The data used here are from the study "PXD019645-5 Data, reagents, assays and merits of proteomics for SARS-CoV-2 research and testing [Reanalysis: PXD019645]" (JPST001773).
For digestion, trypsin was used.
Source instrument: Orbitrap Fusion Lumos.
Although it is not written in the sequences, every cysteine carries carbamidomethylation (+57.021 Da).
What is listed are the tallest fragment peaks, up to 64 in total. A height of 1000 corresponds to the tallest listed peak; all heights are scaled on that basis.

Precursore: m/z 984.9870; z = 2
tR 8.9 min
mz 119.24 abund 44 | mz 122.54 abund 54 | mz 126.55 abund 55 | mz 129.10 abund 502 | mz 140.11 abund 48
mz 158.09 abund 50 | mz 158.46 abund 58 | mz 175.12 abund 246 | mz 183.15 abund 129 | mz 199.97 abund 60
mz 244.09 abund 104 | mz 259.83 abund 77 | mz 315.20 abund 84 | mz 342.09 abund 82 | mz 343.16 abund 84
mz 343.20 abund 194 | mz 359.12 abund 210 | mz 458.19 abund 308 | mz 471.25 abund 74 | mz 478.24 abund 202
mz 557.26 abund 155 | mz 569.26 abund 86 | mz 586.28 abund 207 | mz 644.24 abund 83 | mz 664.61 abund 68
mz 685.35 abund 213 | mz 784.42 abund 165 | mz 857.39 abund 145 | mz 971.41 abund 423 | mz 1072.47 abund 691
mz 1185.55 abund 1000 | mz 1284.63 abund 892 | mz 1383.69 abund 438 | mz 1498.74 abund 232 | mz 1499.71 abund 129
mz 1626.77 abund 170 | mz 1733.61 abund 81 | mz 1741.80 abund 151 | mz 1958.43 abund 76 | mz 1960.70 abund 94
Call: KVDQDVVITNSYETAMR
Confidence: 0.99
Formula: C83H137N23O30S; Calculated monoisotopic mass: 1967.9622 Da; Precursor error: -1.4 ppm; Matched intensity: 78%; Observed mass: 1967.959 Da
Assignments:
y1-NH3+	158.09
y1+	175.12
DQ internal	244.09
a3+	315.20
VDQ internal	343.16
b3+	343.20
DQD internal	359.12
VDQD internal	458.19
b4+	471.25
y4+	478.24
b5-NH3+	569.26
b5+	586.28
b6+	685.35
b7+	784.42
y7+	857.39
y8+	971.41
y9+	1072.47
y10+	1185.55
y11+	1284.63
y12+	1383.69
y13+	1498.74
y14+	1626.77
y15+	1741.80